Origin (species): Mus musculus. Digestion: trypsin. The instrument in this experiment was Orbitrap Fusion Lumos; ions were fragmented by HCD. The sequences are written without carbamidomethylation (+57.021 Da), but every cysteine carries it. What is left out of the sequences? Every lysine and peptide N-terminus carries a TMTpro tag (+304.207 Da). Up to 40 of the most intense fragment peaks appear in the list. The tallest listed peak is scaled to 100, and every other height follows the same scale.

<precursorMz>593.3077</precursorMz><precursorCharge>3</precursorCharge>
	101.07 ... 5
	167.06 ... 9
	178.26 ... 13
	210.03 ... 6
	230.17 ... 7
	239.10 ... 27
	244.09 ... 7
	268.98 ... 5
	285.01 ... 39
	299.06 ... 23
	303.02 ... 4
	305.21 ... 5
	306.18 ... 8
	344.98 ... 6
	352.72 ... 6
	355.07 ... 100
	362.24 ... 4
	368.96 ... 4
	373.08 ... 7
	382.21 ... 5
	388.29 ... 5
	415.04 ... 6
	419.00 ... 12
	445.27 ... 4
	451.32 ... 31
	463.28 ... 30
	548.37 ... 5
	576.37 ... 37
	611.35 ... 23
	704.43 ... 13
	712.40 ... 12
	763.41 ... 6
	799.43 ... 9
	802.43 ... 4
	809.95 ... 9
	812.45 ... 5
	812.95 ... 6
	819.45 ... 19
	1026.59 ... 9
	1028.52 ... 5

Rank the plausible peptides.
GTIQDCSTCK, firm

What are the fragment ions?
451.32 is y1, 611.35 is y2, 306.18 is y2(2+), 712.40 is y3, 799.43 is y4, 362.24 is b1, 463.28 is b2, 576.37 is b3, 704.43 is b4, 819.45 is b5, 445.27 is b2-H2O, 802.43 is b5-NH3, 548.37 is a3, 101.07 is imm(Q), 305.21 is tag ion

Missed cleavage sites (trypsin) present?
None were missed.

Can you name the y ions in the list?
y1, y2, y3 and y4.

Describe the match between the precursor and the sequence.
Compared with the calculated m/z (593.3071), the error amounts to +1.0 ppm.